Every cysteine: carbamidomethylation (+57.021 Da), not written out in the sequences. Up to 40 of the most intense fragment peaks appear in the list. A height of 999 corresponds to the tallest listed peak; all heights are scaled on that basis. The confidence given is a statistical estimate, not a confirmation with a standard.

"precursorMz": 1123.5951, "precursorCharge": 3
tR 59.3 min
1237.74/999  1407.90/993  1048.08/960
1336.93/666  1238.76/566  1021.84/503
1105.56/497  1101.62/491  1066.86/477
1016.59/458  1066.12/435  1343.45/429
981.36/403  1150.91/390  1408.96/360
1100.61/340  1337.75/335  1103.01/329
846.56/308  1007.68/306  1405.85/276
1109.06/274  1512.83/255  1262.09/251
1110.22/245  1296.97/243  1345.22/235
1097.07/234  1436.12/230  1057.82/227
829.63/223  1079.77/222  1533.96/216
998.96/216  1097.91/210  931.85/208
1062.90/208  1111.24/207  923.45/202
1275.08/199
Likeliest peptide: LLLGTGKYPSFDIQKEAVAVSESDILTFAVR at M+1 60%; LLLGTGKYPSFDIQ[Deamidated]KEAVAVSESDILTFAVR 20%
The 1 Da shift has two readings: isotope or deamidation.
Precursor neutral mass: 3367.763 Da (M+1 peak)
Fragment annotation for the leading candidate:
y9 1021.84
y10 1150.91
y11 1237.74
y12 1336.93
y13 1407.90
y23++ 1262.09
y24++ 1343.45
y26++ 1436.12
y29+++ 1048.08
b8 846.56
b13 1405.85
b14 1533.96
b17++ 931.85
b18++ 981.36
b19++ 1016.59
b20++ 1066.12
b8-NH3 829.63
y11 13C 1238.76
y12 13C 1337.75
y13 13C 1408.96

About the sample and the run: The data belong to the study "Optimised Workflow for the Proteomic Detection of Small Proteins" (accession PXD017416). Source species: Bacillus subtilis subsp. subtilis str. 168. Experimental condition: strain: 168 trp+; material: cells (intracellular proteins); extract: Arg-C digest; method: LTQ Orbitrap Elite, CID. Note that fragmentation was by CID. Fragment m/z values are accurate only to about 0.5.